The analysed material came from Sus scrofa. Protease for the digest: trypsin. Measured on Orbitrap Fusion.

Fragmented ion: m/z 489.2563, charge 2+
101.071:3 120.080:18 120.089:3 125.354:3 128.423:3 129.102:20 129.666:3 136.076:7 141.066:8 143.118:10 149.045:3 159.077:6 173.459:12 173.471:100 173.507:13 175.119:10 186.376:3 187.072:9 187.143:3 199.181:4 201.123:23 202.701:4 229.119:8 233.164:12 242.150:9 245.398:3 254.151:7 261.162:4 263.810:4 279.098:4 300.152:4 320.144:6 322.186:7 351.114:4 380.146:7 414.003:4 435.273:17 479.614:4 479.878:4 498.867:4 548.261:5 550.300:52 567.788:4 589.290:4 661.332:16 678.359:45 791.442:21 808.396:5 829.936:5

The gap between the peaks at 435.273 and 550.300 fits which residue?
The observed gap, 115.027, agrees with the residue mass of aspartate (D), 115.027.

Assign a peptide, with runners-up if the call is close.
ADLQDLFR
Est. probability: 99%

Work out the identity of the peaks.
* 175.119 = y1
* 322.186 = y2
* 435.273 = y3
* 550.300 = y4
* 678.359 = y5
* 791.442 = y6
* 187.072 = b2
* 300.152 = b3
* 661.332 = y5-NH3
* 159.077 = a2
* 101.071 = imm(Q)
* 120.080 = imm(F)

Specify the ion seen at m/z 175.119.
It is y1 at m/z 175.119: the last residue (R), charge 1+.

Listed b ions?
b2 and b3.

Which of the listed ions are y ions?
y1, y2, y3, y4, y5 and y6.

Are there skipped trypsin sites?
No.